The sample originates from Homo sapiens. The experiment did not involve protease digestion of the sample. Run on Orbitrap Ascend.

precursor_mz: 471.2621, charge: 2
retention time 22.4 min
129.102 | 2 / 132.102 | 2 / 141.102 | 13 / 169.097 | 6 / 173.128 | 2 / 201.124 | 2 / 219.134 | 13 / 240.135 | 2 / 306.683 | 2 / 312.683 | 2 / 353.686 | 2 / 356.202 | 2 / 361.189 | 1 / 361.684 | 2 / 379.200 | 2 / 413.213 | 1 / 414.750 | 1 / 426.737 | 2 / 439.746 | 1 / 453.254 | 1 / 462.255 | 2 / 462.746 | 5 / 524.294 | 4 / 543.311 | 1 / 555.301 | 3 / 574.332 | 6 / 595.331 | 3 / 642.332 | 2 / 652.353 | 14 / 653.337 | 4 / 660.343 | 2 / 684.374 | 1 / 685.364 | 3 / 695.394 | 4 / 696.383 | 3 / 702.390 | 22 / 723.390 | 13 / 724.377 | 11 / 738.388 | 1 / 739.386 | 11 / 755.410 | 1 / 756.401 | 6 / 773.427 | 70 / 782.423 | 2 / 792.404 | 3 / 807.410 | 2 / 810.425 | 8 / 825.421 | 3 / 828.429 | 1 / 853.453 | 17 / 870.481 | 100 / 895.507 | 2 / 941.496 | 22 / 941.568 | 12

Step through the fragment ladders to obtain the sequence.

The neutral mass of the precursor (m/z 471.2621, 2+) is 940.510 Da.

y series, read from the C-terminus, starting from water plus a proton (19.018):
y1 132.102: +113.084 = L/I
y2 219.134: +87.032 = S
y(n) 574.332: +355.198 = a stretch of undetermined residues
y(n) 702.390: +128.058 = Q
y(n) 773.427: +71.037 = A
y(n) 870.481: +97.054 = P
The whole peptide (MH+) lies 71.04 above the last y ion, matching A

For the b series, read from the N-terminus and start from a proton (1.007):
b2 169.097: +168.090 = a gap consistent with A + P
b3 240.135: +71.038 = A
b5 524.294: +284.159 = a gap consistent with Q + R
b6 595.331: +71.037 = A
b7 723.390: +128.059 = Q
b8 810.425: +87.035 = S
From the last b ion to the whole peptide (MH+, less water): 113.08 = L/I

Across the two ladders, b 524.294 to the complement of y 574.332: 156.10 = R

Matched peptide: APAQRAQSL. Calculated mass: 940.509 Da. Telling L from I takes more than these masses.

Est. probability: 99%
Assignments:
mz,ion
132.102,y1
141.102,a2
169.097,b2
201.124,y2-H2O
219.134,y2
240.135,b3
353.686,b7-NH3++
356.202,internal AQR
426.737,y8-H2O++
453.254,internal PAQR
462.255,precursor-H2O++
462.746,precursor-NH3++
524.294,b5
574.332,y5
595.331,b6
652.353,internal PAQRAQ
684.374,y6-H2O
685.364,y6-NH3
695.394,a7
702.390,y6
723.390,b7
755.410,y7-H2O
756.401,y7-NH3
773.427,y7
782.423,a8
810.425,b8
853.453,y8-NH3
870.481,y8